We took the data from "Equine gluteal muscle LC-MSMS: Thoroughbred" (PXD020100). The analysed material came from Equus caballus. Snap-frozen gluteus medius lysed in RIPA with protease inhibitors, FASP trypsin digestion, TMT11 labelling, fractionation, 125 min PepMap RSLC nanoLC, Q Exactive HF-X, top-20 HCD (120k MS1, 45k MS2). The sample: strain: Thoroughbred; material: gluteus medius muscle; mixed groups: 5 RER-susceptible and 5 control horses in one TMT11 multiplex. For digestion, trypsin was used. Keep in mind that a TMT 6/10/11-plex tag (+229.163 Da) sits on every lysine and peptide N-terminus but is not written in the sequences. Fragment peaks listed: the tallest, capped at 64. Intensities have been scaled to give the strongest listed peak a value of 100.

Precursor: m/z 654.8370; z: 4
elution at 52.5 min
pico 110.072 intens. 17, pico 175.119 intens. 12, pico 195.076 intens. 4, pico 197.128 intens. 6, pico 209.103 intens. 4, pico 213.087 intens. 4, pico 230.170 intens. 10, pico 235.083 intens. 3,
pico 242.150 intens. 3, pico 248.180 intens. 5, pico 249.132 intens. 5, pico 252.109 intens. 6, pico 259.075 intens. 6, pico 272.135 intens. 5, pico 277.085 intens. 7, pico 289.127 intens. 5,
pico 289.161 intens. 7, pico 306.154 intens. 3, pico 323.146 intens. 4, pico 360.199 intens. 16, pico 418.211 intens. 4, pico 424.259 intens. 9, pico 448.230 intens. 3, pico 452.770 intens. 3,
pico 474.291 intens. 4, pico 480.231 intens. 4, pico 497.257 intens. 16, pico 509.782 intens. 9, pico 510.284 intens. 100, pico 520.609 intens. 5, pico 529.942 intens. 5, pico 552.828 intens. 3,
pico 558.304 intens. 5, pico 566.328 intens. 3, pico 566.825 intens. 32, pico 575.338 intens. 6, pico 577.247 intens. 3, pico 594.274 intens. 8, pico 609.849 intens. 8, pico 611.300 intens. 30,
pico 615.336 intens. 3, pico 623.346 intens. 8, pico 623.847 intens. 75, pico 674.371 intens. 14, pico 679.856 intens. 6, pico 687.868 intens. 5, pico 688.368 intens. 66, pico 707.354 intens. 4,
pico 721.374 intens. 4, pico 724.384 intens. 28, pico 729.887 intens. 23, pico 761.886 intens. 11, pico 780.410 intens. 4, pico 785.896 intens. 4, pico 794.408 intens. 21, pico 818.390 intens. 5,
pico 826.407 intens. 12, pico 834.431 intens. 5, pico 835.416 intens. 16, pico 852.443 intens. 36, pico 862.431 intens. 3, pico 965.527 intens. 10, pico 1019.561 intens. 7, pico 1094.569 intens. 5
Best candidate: KMEGDLNEM[Oxidation]EIQLNHANR
Match confidence: very high, 99%
Monoisotopic mass: 2615.3202 Da | Intensity explained: 77% | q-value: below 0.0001 | Order not shown by the fragments: K1-E3
Fragment ions: 175.119 is y1 | 289.161 is y2 | 360.199 is y3 | 497.257 is y4 | 249.132 is y4++ | 611.300 is y5 | 306.154 is y5++ | 724.384 is y6 | 852.443 is y7 | 965.527 is y8 | 1094.569 is y9 | 424.259 is b3++ | 452.770 is b4++ | 1019.561 is b5 | 510.284 is b5++ | 566.825 is b6++ | 623.847 is b7++ | 688.368 is b8++ | 761.886 is b9++ | 826.407 is b10++ | 272.135 is y2-NH3 | 480.231 is y4-NH3 | 594.274 is y5-NH3 | 707.354 is y6-NH3 | 835.416 is y7-NH3 | 418.211 is y7-NH3++ | 615.336 is b7-NH3++ | 679.856 is b8-NH3++ | 209.103 is internal HA | 242.150 is internal IQ | 252.109 is internal NH | 259.075 is internal EM[Oxidation]-H2O | 277.085 is internal EM[Oxidation] | 323.146 is internal NHA | 110.072 is immonium H | 230.170 is intact tag